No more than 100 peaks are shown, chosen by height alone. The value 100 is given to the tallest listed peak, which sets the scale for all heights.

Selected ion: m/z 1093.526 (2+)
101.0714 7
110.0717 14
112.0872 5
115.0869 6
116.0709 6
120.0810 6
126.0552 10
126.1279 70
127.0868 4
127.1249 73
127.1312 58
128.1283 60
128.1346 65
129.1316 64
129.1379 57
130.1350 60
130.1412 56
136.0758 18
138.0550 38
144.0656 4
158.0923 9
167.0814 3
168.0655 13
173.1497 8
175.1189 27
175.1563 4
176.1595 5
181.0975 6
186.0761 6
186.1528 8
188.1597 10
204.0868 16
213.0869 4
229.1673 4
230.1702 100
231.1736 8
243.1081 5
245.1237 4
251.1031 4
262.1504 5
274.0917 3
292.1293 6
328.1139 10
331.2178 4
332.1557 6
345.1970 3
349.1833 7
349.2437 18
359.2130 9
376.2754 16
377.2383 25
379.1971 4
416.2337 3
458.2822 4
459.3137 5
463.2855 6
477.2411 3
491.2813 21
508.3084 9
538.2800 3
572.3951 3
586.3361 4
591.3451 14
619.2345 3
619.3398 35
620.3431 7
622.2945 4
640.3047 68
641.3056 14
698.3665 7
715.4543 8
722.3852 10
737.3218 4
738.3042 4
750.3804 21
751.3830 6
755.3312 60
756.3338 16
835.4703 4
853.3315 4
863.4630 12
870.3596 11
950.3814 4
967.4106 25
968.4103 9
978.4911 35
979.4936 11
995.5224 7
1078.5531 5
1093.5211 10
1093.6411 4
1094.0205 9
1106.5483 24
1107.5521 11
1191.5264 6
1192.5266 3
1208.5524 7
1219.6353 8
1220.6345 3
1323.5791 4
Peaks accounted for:
imm Q: 101.0714
imm R-NH3: 112.0872
imm F: 120.0810
reporter ion: 126.1279
reporter ion: 127.1249
reporter ion: 127.1312
reporter ion: 128.1283
reporter ion: 128.1346
reporter ion: 129.1316
reporter ion: 129.1379
reporter ion: 130.1350
reporter ion: 130.1412
imm Y: 136.0758
y1-NH3+: 158.0923
y1+: 175.1189
PN(+0.98) internal: 213.0869
tag ion: 230.1702
tag ion iso1: 231.1736
NQ internal: 243.1081
y2-NH3+: 245.1237
y2+: 262.1504
YQ internal: 292.1293
PN(+0.98)D internal: 328.1139
y3-NH3+: 332.1557
y3+: 349.1833
a1+: 349.2437
b1+: 377.2383
a2+: 463.2855
y4+: 477.2411
b2+: 491.2813
a3+: 591.3451
PN(+0.98)DYQ internal: 619.2345
b3+: 619.3398
b3+ iso1: 620.3431
y5-H2O+: 622.2945
y5+: 640.3047
y5+ iso1: 641.3056
a4+: 722.3852
y6-H2O+: 737.3218
y6-NH3+: 738.3042
b4+: 750.3804
b4+ iso1: 751.3830
y6+: 755.3312
y6+ iso1: 756.3338
a5+: 835.4703
y7-NH3+: 853.3315
b5+: 863.4630
y7+: 870.3596
y8-NH3+: 950.3814
y8+: 967.4106
y8+ iso1: 968.4103
b6+: 978.4911
b6+ iso1: 979.4936
a7+: 1078.5531
precursor++: 1093.5211
precursor++ iso1: 1094.0205
b7+: 1106.5483
b7+ iso1: 1107.5521
y10-NH3+: 1191.5264
y10-NH3+ iso1: 1192.5266
y10+: 1208.5524
b8+: 1219.6353
b8+ iso1: 1220.6345
y11+: 1323.5791
Call: (+229.16)-FNQMLN(+0.98)QIPN(+0.98)DYQSSR (prob. 99%)
Mods: a TMT 6/10/11-plex tag on the N-terminus, deamidation on N6 and deamidation on N10 | Formula: C91[13C]4H145N24[15N]O32S | Bond coverage: 15 of 15 | Source protein: Collagen alpha-1(XII) chain (COL12A1, Q99715) | Protein positions: 2923-2938 | Protein's organism: Homo sapiens | Precursor neutral mass: 2185.037 Da | Residues the ladder does not order: none

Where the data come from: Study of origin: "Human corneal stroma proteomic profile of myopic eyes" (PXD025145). Origin (species): Homo sapiens. Sample details: run type: fraction series; material: corneal stroma tissue (surgical lenticule); clinical group: myopia; tmt channels: low myopia (3 pools) and high myopia (3 pools); fraction: fraction 5. The proteins underwent trypsin digestion. Precursors were fragmented using HCD; instrument: Q Exactive.